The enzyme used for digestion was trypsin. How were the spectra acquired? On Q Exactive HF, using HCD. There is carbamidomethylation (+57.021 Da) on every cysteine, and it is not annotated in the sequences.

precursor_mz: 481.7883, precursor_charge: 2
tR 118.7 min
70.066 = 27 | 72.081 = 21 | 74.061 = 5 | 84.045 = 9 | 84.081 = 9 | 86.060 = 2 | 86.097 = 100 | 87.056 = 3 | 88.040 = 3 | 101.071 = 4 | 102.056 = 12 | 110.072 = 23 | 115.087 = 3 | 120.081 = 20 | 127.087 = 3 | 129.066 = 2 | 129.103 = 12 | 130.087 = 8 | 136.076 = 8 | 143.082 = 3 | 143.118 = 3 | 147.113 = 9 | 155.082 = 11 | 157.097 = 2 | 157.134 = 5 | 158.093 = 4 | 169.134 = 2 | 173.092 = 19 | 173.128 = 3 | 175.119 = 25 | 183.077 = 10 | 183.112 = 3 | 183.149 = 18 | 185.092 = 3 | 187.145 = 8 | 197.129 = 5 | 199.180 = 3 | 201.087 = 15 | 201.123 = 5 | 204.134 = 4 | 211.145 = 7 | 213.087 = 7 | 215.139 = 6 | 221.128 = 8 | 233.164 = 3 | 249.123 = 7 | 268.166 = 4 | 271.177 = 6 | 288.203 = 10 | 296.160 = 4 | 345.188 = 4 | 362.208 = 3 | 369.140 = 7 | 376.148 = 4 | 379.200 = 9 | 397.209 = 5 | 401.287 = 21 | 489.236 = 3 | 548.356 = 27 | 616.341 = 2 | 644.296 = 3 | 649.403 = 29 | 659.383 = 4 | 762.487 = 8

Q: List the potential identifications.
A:
1. EALTFIIR (secure)

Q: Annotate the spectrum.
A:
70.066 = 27 [unassigned] | 72.081 = 21 [unassigned] | 74.061 = 5 [imm(T)] | 84.045 = 9 [imm(E-H2O)] | 84.081 = 9 [unassigned] | 86.060 = 2 [unassigned] | 86.097 = 100 [imm(L/I)] | 87.056 = 3 [unassigned] | 88.040 = 3 [unassigned] | 101.071 = 4 [unassigned] | 102.056 = 12 [a1] | 110.072 = 23 [unassigned] | 115.087 = 3 [unassigned] | 120.081 = 20 [imm(F)] | 127.087 = 3 [unassigned] | 129.066 = 2 [unassigned] | 129.103 = 12 [unassigned] | 130.087 = 8 [unassigned] | 136.076 = 8 [unassigned] | 143.082 = 3 [unassigned] | 143.118 = 3 [unassigned] | 147.113 = 9 [unassigned] | 155.082 = 11 [unassigned] | 157.097 = 2 [unassigned] | 157.134 = 5 [unassigned] | 158.093 = 4 [y1-NH3] | 169.134 = 2 [unassigned] | 173.092 = 19 [a2] | 173.128 = 3 [unassigned] | 175.119 = 25 [y1] | 183.077 = 10 [b2-H2O] | 183.112 = 3 [unassigned] | 183.149 = 18 [unassigned] | 185.092 = 3 [unassigned] | 187.145 = 8 [int(LT-CO)] | 197.129 = 5 [int(LT-H2O)] | 199.180 = 3 [unassigned] | 201.087 = 15 [b2] | 201.123 = 5 [unassigned] | 204.134 = 4 [unassigned] | 211.145 = 7 [unassigned] | 213.087 = 7 [unassigned] | 215.139 = 6 [int(LT)] | 221.128 = 8 [int(TF-CO)] | 233.164 = 3 [unassigned] | 249.123 = 7 [int(TF)] | 268.166 = 4 [unassigned] | 271.177 = 6 [y2-NH3] | 288.203 = 10 [y2] | 296.160 = 4 [b3-H2O] | 345.188 = 4 [unassigned] | 362.208 = 3 [int(LTF)] | 369.140 = 7 [unassigned] | 376.148 = 4 [unassigned] | 379.200 = 9 [unassigned] | 397.209 = 5 [b4-H2O] | 401.287 = 21 [y3] | 489.236 = 3 [unassigned] | 548.356 = 27 [y4] | 616.341 = 2 [unassigned] | 644.296 = 3 [unassigned] | 649.403 = 29 [y5] | 659.383 = 4 [unassigned] | 762.487 = 8 [y6]

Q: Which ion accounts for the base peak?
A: Identity of m/z 86.097: imm(L/I) - the immonium ion of leucine or isoleucine.

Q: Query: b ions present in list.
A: b2.